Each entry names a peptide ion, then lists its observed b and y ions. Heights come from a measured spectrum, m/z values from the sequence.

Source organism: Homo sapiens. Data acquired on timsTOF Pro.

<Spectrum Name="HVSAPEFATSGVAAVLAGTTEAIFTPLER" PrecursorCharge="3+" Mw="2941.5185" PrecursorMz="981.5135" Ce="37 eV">
<mz>514.298 615.346 621.299 712.862 762.414 768.367 769.404 804.923 839.405 875.499 958.528 1334.695 1405.732 1608.838 1617.885</mz>
<intensity>910 642 856 972 776 999 740 999 669 392 714 455 526 508 80</intensity>
<label>"y4" "y5" "b6" "b15²⁺" "y6" "b7" "b16²⁺" "b17²⁺" "b8" "y7" "y19²⁺" "y12" "y13" "b17" "y15"</label>
</Spectrum>

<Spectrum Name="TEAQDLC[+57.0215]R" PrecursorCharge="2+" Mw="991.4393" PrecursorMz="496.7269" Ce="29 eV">
<mz>448.234 545.220 563.261 691.319 762.356</mz>
<intensity>999 577 689 405 594</intensity>
<label>"y3" "b5" "y4" "y5" "y6"</label>
</Spectrum>

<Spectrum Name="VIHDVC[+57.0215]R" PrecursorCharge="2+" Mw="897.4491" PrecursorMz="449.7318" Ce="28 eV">
<mz>350.219 434.218 549.245 564.314 686.304 799.388</mz>
<intensity>86 999 619 628 999 609</intensity>
<label>"b3" "y3" "y4" "b5" "y5" "y6"</label>
</Spectrum>

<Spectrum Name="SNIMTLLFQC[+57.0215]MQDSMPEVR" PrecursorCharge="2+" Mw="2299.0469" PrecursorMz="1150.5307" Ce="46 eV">
<mz>315.166 500.283 547.254 631.323 660.339 718.355 773.423 833.382 961.441 1092.481 1252.512 1380.570</mz>
<intensity>900 950 89 761 821 999 742 504 890 485 89 99</intensity>
<label>"b3" "y4" "b5" "y5" "b6" "y6" "b7" "y7" "y8" "y9" "y10" "y11"</label>
</Spectrum>